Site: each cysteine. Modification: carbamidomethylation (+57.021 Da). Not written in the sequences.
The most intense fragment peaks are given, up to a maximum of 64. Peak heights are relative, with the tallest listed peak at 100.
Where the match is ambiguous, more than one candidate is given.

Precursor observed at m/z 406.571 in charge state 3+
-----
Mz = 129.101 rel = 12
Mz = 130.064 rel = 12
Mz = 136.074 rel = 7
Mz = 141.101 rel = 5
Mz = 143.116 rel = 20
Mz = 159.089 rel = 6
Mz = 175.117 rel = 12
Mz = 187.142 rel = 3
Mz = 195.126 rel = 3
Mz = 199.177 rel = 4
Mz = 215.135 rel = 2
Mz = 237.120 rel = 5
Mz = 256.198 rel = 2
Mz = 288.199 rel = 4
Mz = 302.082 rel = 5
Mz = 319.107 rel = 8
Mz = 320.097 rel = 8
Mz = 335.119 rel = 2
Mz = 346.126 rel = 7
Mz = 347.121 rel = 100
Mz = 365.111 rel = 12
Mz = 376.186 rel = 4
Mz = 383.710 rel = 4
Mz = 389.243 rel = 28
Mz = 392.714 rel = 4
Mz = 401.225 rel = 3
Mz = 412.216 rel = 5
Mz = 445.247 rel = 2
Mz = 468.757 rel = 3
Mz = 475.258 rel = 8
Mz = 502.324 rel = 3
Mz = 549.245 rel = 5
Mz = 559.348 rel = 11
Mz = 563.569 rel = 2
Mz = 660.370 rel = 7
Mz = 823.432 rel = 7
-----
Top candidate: KKWTDGLTLR, 99%
Modified residues: none
Formula: C55H92N16O15
Theoretical neutral mass: 1216.6928 Da
Explained intensity: 23%
Cleavages seen: 6 of 9
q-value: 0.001
Peak annotations: y1 175.117, y2 288.199, y3 389.243, y3++ 195.126, y4 502.324, y5 559.348, b2++ 129.101, W immonium 159.089

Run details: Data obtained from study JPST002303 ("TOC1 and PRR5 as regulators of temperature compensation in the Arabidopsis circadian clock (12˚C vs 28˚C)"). This one is from Arabidopsis thaliana. Proteolysis: trypsin. Run on Orbitrap Exploris 480, fragmented with HCD.